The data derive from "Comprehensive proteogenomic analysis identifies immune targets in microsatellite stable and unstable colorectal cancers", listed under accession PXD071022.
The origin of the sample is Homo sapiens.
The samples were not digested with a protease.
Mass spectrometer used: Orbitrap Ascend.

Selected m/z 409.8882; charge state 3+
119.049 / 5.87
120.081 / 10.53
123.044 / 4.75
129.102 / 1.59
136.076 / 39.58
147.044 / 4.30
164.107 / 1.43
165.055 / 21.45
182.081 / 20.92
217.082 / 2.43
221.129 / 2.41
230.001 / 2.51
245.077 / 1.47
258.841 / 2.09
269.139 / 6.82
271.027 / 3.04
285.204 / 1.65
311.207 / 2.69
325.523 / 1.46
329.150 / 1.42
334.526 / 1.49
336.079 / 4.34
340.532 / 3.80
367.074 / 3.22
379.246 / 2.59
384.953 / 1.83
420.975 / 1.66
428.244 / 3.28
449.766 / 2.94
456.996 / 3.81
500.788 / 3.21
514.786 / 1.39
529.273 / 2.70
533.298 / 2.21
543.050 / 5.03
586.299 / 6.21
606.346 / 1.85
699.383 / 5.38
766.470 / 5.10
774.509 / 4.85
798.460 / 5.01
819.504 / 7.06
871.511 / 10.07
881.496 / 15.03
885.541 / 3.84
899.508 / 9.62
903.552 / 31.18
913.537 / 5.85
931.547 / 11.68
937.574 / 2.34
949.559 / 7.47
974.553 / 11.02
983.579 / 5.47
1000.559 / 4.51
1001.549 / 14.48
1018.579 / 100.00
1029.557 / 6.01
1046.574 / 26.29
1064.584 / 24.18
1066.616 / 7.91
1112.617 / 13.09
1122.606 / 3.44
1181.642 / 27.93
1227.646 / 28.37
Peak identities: y1 at 182.081; y2 at 329.150; y4 at 586.299; y5 at 699.383; y7 at 983.579; y8 at 1112.617; b2 at 245.077; b4 at 529.273; b6 at 798.460; b7 at 899.508; b8 at 1046.574; b7-H2O at 881.496; b8-NH3 at 1029.557; b8-H2O^2 at 514.786; a2 at 217.082; a7 at 871.511; a8 at 1018.579; parent at 1227.646; immonium F at 120.081; immonium Y at 136.076
Top hit: DERKLRTFY [near certain]
Theoretical neutral mass: 1226.6408 Da | Mass error: +1.6 ppm | Bond coverage: 7 of 8 | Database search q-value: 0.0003 | Protein match: Small ribosomal subunit protein eS6 (RPS6, P62753) | Taxon: Homo sapiens | Neutral mass: 1226.643 Da | Stretches of unproven order: R3-K4